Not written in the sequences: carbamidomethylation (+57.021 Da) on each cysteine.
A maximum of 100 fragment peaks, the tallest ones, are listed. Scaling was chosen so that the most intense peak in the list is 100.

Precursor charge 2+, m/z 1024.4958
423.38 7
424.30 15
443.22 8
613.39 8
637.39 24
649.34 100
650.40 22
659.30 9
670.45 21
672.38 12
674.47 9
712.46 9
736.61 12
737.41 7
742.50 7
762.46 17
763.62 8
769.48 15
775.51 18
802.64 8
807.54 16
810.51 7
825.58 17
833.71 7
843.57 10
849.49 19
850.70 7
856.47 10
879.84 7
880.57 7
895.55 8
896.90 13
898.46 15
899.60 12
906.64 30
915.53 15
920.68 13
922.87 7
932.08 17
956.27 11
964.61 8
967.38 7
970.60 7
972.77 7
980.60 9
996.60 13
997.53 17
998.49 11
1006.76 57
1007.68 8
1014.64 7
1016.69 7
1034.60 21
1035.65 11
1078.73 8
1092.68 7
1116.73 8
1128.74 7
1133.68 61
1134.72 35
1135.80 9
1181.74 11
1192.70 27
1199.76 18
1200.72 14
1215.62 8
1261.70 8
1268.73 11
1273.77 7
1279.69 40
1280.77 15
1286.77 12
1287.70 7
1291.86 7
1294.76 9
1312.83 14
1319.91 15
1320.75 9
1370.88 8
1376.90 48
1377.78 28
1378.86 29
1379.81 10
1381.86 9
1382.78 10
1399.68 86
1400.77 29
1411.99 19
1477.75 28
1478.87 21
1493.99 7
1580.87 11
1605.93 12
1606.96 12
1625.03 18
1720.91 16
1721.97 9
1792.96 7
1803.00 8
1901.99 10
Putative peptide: NAAADQTGWVQMTDEAIVK - 99%
PTMs: none; Molecular formula: C87H138N24O31S; Error: +4.4 ppm; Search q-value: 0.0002; Protein: Uncharacterized ABC transporter substrate-binding lipoprotein YvrC (yvrC, O34805); Taxon: Bacillus subtilis; Stretches of unproven order: N1-A2, G8-W9, D14-I17
Annotation: 1133.68 = y10; 1376.90 = y12; 1134.72 = y10 M+1; 906.64 = y8; 1377.78 = y12 M+1; 1477.75 = y13; 1478.87 = y13 M+1; 1034.60 = y9; 775.51 = y7; 997.53 = b10-17; 932.08 = y17^2; 1720.91 = y15; 915.53 = b9; 898.46 = b9-17; 996.60 = b10-18; 1606.96 = y14 M+1; 1605.93 = y14; 672.38 = b7; 1035.65 = y9 M+1; 998.49 = b10-17 M+1; 1901.99 = b18; 1721.97 = y15 M+1; 712.46 = b8-17; 674.47 = y6; 443.22 = b5; 1116.73 = y10-17; 1803.00 = b17; 1273.77 = b12; 1014.64 = b10

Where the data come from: The biological source of the sample is Bacillus subtilis subsp. subtilis str. 168. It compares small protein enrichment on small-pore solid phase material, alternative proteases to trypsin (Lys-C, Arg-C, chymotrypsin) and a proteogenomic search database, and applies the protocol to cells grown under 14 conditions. The protease here was trypsin. Fragmentation was done with CID. The fragment scans are low resolution (about ±0.5 m/z).